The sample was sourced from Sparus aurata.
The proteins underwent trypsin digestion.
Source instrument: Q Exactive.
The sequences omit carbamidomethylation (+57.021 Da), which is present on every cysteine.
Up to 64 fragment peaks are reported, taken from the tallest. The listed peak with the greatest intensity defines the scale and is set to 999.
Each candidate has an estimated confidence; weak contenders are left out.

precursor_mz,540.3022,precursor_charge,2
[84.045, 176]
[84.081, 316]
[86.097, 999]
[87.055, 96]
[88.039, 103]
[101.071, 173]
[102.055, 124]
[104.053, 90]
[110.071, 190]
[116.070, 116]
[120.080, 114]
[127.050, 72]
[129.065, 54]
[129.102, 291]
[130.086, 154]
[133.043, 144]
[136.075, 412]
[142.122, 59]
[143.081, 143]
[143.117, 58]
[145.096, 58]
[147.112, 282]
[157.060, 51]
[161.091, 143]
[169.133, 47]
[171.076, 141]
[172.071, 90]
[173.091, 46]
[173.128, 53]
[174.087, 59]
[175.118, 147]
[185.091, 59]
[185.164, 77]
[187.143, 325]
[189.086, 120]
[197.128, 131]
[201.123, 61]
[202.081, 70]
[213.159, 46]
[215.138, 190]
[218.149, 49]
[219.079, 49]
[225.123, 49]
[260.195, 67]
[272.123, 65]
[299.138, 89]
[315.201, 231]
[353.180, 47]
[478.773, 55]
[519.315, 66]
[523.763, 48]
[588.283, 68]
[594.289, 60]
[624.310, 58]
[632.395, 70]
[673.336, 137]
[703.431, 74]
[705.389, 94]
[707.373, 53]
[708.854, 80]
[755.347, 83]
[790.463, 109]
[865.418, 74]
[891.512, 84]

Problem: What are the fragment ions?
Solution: 86.097: imm(L/I), 84.081: imm(K-NH3), 129.102: y1-H2O, 147.112: y1, 130.086: y1-NH3, 161.091: a2, 171.076: b2-H2O, 189.086: b2, 790.463: y8, 891.512: y9, 703.431: y7, 632.395: y6, 260.195: y2, 519.315: y5, 272.123: b3-H2O

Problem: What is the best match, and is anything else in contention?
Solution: STTSALSTALK (prob. 99%)

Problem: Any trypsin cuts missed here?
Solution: No.

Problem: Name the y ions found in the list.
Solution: y1, y2, y5, y6, y7, y8 and y9.

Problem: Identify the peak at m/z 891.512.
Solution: mz=891.512; ion=y9; description=the last 9 residues (TSALSTALK), charge 1+

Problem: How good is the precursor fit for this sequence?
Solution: Taking 540.3008 as the calculated m/z, the error equals +2.6 ppm.